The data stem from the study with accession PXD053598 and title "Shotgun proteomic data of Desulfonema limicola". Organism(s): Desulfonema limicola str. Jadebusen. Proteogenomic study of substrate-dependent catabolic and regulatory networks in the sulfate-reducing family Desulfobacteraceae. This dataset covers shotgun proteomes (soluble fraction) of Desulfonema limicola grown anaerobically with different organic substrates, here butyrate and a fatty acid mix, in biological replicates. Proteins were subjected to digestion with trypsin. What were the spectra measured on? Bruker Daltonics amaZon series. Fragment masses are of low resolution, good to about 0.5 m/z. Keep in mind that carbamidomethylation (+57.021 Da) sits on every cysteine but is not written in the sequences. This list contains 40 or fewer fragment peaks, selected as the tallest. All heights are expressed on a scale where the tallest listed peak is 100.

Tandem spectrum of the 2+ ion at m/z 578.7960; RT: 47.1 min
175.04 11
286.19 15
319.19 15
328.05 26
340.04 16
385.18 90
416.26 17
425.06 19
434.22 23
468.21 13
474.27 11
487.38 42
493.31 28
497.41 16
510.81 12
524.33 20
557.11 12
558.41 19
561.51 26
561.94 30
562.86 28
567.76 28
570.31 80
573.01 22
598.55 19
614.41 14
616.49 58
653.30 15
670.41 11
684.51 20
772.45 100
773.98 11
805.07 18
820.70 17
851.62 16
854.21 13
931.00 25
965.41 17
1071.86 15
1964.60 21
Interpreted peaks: y1 175.04, y3 416.26, y4 487.38, y5 616.49, y7 772.45, y9++ 493.31, b4 385.18, b7 670.41, b6-NH3 524.33, b7-NH3 653.30, b10-NH3 965.41, b3 or y2-NH3 286.19
Candidate sequences:
1) NGNVGVEAIQR, near certain, 99%
Calculated mass: 1155.5996 Da; Bond coverage: 6 of 10; Protein's organism: Desulfonema limicola; Observed mass: 1155.577 Da